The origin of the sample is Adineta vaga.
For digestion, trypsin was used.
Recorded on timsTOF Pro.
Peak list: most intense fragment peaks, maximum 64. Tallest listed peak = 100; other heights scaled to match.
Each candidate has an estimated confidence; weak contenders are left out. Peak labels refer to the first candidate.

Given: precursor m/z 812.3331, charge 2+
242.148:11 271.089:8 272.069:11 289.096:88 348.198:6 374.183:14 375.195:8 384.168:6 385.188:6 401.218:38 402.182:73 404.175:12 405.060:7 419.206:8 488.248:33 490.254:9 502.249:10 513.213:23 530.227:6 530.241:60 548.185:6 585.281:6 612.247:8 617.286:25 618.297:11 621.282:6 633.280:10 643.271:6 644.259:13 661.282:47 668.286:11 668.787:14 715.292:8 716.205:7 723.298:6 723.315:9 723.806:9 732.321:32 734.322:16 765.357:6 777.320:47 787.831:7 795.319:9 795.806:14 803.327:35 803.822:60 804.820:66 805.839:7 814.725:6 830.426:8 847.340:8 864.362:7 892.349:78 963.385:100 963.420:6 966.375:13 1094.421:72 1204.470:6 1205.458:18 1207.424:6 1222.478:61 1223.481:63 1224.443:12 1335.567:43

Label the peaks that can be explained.
401.218 y3 +PER; 488.248 y4 +S; 617.286 y5 +E; 777.320 y6 +C(cam); 892.349 y7 +D; 963.385 y8 +A; 1094.421 y9 +M; 1222.478 y10 +Q; 1335.567 y11 +I; 668.286 y11^2+; 289.096 b2 +C(cam)Q; 402.182 b3 +I; 530.241 b4 +Q; 661.282 b5 +M; 732.321 b6 +A; 847.340 b7 +D; 1204.470 y10-H2O; 723.315 y12-H2O^2+; 723.806 y12-NH3^2+; 271.089 b2-H2O; 272.069 b2-NH3; 384.168 b3-H2O; 513.213 b4-NH3; 643.271 b5-H2O; 644.259 b5-NH3; 715.292 b6-NH3; 1205.458 b10-H2O; 374.183 a3; 803.327 precursor-H2O^2+; 803.822 precursor-NH3^2+; 242.148 int(QI); 668.787 y11^2+ isotope; 1223.481 y10 isotope

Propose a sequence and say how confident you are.
C(cam)QIQMADC(cam)ESPER
Assignment confidence: confident, 99%
Close rivals: -

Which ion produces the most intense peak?
m/z 963.385 corresponds to y8, i.e. the last 8 residues (ADCESPER), charge 1+.

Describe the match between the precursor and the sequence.
Taking 812.3316 as the calculated m/z, the error equals +1.8 ppm.